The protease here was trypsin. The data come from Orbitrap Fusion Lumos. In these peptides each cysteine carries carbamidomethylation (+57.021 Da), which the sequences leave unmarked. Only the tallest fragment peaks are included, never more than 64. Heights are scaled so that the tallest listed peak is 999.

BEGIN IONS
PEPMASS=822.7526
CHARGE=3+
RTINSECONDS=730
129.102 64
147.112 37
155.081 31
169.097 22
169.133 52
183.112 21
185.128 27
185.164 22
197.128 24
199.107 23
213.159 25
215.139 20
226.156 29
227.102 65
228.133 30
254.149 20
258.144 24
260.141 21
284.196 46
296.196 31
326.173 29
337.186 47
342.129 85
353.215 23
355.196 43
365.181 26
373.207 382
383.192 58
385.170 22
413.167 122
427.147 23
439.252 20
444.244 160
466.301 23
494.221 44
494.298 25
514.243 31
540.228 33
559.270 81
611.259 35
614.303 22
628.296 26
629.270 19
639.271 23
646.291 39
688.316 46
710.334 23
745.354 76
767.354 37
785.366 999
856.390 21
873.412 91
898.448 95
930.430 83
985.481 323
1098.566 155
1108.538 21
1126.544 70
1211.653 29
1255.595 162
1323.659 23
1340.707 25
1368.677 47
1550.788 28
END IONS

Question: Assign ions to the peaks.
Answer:
ion	m/z
y1 +K	147.112
y3 +PE	373.207
y4 +A	444.244
y5 +D	559.270
y6 +E	688.316
y7 +P	785.366
y8 +I	898.448
y9 +S	985.481
y10 +L	1098.566
y11 +L	1211.653
b2 +MK	260.141
b5 +EEQ	646.291
b6 +V	745.354
b7 +Q	873.412
b8 +G	930.430
b9(2+) +P	514.243
b10 +V	1126.544
b11 +E	1255.595
b11(2+)	628.296
b12 +L	1368.677
y1-H2O	129.102
y2-H2O	258.144
y3-H2O	355.196
y7-H2O	767.354
y12-NH3	1323.659
b7-NH3	856.390
b10-H2O	1108.538
b14-H2O	1550.788
internal-GP	155.081
internal-AP	169.097
internal-PV-CO	169.133
internal-PV	197.128
internal-PE-CO	199.107
internal-PE	227.102
internal-QV	228.133
internal-GPV	254.149
internal-PVE	326.173
internal-PED	342.129
internal-GPVE	383.192
internal-PEDA	413.167
internal-PVEL	439.252

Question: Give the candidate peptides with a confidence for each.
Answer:
#1 MKEEQVQGPVELLSIPEDAPEK 99%